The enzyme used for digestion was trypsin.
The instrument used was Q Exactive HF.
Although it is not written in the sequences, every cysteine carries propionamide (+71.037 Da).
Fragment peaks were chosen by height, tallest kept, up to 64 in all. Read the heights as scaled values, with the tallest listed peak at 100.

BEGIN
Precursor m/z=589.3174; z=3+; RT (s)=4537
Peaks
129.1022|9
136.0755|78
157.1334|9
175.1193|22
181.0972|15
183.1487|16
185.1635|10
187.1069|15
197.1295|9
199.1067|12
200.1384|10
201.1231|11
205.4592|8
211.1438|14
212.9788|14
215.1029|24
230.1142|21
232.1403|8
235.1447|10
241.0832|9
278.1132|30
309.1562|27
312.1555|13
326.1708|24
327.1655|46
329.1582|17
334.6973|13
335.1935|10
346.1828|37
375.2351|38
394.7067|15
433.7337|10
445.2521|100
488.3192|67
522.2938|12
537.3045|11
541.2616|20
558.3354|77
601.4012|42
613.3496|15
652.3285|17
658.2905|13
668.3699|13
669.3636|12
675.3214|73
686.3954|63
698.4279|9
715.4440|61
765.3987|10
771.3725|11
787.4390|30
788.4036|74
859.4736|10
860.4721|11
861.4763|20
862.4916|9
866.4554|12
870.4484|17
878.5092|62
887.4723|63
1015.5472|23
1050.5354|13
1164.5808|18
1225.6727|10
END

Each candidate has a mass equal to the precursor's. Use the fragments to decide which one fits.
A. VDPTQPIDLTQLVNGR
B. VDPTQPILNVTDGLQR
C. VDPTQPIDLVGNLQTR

The answer is A. b and y ions that find a matching peak: 12 for A, 7 for B and 8 for C.

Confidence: 99%
Assigned peaks:
y1	175.1193
a2	187.1069
b2	215.1029
y2	232.1403
int(PTQ-H2O)	309.1562
b3	312.1555
int(PID)	326.1708
int(PTQ)	327.1655
y3-NH3	329.1582
y3	346.1828
y4	445.2521
int(PTQPI)	537.3045
b5	541.2616
y5	558.3354
y11++	613.3496
int(PTQPID)	652.3285
y12-H2O++	668.3699
y6-NH3	669.3636
y6	686.3954
y7	787.4390
y9	1015.5472